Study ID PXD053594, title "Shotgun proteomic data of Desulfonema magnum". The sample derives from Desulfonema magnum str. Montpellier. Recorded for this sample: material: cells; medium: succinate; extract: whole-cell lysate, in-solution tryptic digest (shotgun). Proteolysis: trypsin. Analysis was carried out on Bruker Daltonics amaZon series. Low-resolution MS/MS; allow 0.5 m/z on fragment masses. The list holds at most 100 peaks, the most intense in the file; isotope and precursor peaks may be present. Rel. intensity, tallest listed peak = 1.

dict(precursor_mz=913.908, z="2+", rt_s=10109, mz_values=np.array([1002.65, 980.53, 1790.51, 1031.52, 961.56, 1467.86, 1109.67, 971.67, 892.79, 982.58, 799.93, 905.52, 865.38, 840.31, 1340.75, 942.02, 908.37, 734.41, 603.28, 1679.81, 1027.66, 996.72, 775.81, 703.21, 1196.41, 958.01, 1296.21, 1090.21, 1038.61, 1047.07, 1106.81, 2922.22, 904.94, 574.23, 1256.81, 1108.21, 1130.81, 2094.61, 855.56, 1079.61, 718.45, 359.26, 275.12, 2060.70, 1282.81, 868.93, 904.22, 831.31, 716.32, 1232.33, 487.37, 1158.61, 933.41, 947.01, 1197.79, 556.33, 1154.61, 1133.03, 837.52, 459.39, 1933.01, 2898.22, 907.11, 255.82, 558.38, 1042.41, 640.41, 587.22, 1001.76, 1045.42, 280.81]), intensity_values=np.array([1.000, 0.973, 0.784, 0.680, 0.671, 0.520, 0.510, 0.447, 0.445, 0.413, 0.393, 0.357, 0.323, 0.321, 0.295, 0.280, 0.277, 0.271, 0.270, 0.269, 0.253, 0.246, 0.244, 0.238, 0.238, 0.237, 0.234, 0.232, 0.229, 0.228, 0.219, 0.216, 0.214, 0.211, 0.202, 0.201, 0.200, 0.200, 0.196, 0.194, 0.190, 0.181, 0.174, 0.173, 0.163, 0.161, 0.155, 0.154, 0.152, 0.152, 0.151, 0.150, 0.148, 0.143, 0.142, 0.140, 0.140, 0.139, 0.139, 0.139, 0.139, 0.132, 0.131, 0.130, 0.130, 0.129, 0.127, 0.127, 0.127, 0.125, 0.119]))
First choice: VEMGWIMDFC(cam)AQALR
Confidence in the match: 0.99
Mods: carbamidomethylation on C10
Calculated monoisotopic mass: 1825.8314 Da
Explained intensity: 27%
Cleavages seen: 10 of 14
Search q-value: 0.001
Source protein: Formate-tetrahydrofolate ligase (fhs, A0A975BTN9)
Residues: 183-197
Organism: Desulfonema magnum
Observed mass: 1825.801 Da
Annotated peaks: y8 at 980.53, y12 at 1467.86, b9 at 1109.67, y13²⁺ at 799.93, y7 at 865.38, b11 at 1340.75, y12²⁺ at 734.41, b5 at 603.28, p-H2O²⁺ at 904.94, y14-H2O²⁺ at 855.56, y6 at 718.45, y3 at 359.26, b6 at 716.32, y4 at 487.37, y9²⁺ at 556.33, y5 at 558.38